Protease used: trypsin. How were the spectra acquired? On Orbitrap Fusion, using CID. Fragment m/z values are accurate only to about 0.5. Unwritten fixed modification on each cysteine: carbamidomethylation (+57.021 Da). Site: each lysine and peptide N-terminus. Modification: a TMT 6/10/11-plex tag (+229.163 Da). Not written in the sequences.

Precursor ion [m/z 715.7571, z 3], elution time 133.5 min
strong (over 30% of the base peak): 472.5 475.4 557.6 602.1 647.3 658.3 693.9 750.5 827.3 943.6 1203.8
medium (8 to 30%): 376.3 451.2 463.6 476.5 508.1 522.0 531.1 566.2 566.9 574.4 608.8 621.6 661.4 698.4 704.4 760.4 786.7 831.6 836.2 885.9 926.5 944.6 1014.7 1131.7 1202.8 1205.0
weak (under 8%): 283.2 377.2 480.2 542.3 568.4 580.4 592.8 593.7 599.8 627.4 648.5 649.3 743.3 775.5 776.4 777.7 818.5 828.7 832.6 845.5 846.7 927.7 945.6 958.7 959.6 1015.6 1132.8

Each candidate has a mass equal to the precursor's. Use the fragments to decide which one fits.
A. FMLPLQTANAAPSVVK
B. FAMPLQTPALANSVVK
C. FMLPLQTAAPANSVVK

C (FMLPLQTAAPANSVVK). b and y ions matched to peaks: 14 for A, 9 for B and 17 for C.

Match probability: 99%
What each peak is: 376.3 is y1, 472.5 is y7++, 475.4 is y2, 476.5 is y2 isotope, 508.1 is y8++, 531.1 is b7++, 557.6 is b8-H2O++, 574.4 is y3, 602.1 is b9++, 658.3 is y11++, 661.4 is y4, 775.5 is y5, 786.7 is b13++, 827.3 is b14-H2O++, 831.6 is b5, 832.6 is b5 isotope, 836.2 is b14++, 885.9 is b15++, 943.6 is y7, 944.6 is y7 isotope, 1014.7 is y8, 1015.6 is y8 isotope, 1131.7 is b8, 1132.8 is b8 isotope, 1202.8 is b9